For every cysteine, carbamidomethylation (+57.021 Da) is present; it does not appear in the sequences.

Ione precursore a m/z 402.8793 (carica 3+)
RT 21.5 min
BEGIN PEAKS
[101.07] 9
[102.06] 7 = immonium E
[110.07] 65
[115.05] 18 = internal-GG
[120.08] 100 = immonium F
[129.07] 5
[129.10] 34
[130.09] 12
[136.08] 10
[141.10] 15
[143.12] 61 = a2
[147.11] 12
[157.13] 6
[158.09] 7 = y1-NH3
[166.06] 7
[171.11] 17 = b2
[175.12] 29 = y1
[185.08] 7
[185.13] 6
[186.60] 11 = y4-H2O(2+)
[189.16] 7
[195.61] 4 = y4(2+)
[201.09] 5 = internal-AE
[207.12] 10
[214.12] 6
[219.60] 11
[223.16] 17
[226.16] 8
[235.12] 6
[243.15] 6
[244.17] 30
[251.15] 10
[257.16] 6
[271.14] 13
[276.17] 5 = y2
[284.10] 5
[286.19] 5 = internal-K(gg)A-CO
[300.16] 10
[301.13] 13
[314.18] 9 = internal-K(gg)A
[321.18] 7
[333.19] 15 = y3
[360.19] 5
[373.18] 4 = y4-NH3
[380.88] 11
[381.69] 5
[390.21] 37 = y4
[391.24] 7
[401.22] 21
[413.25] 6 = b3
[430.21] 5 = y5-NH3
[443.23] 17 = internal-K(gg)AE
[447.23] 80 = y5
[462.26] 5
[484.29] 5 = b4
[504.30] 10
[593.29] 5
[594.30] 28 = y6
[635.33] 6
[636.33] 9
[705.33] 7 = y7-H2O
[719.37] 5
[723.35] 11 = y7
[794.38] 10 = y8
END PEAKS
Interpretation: AVK(gg)AEFGGGTR
Certainty: secure, 99%
Formula: C51H83N17O17; Theoretical neutral mass: 1205.6153 Da; Explained intensity: 53%; Bonds covered: 9 of 10; Order not fixed by the main ion series: A1-V2

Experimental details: Taxonomy: Homo sapiens. Sample details: strain: U2OS; material: cells; treatment: MG132 (proteasome inhibitor); dose: 10 µM; time: 4 h; medium: DMEM with 10% fetal bovine serum; extract: diGly (K-ε-GG) antibody enrichment; fraction: pool P1. The protease used was trypsin. These are HCD spectra acquired on Q Exactive.